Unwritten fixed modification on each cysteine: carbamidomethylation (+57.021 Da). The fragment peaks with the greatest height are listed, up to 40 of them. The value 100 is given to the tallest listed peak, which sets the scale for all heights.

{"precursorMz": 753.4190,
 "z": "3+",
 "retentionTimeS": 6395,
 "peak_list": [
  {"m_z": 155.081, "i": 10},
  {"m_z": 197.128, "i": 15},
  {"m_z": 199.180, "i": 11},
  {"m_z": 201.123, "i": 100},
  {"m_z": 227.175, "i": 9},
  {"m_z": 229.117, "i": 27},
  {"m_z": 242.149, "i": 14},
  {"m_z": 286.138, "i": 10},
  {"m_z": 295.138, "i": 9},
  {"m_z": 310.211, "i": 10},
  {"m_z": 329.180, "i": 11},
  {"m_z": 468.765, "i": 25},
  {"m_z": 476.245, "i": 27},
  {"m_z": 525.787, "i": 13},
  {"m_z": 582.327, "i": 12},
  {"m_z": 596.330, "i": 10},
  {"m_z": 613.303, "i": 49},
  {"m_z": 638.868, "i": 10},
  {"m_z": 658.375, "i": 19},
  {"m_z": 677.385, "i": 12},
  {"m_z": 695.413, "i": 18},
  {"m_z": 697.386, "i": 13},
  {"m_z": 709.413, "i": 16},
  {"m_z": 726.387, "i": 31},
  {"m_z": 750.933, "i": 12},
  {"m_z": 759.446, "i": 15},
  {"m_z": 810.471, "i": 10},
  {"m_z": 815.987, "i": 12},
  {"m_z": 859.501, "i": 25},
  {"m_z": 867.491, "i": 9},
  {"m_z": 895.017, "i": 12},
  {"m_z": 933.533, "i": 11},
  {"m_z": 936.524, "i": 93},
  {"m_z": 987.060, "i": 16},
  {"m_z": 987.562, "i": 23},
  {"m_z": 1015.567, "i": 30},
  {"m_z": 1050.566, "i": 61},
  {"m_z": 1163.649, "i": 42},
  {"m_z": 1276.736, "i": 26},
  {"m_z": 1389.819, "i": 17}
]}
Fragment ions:
155.081	int(GP)
199.180	int(LL-CO)
201.123	a2
227.175	int(LL)
229.117	b2
242.149	int(LQ)
286.138	b3
329.180	int(SLQ)
468.765	y10^2+
476.245	y6
525.787	y11^2+
582.327	y12^2+
613.303	y7
638.868	y13^2+
658.375	y20^3+
677.385	y21^3+
695.413	y14^2+
726.387	y8
750.933	y15-NH3^2+
759.446	y15^2+
815.987	y16^2+
859.501	y17^2+
895.017	y18^2+
936.524	y10
987.060	y20^2+
987.562	y20^2+ isotope
1015.567	y21^2+
1050.566	y11
1163.649	y12
1276.736	y13
1389.819	y14
Call: N[+0.9840]LGPSASLQLLLNPLLHGSAGGK [99%]
Modified residues: deamidation on N1; Theoretical neutral mass: 2257.2430 Da; Precursor error: -3.5 ppm; Explained intensity: 88%; Cleavages seen: 14 of 22; Taxon: Homo sapiens; Order not shown by the fragments: N1-L2, P4-S5, P14-L15, G18-K23

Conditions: The specimen is from Homo sapiens. Sample conditions: strain: NB4; material: cells; medium: RPMI-1640; method: label-free nanoLC-MS/MS, Q Exactive, Top10 HCD. Fragmentation: HCD.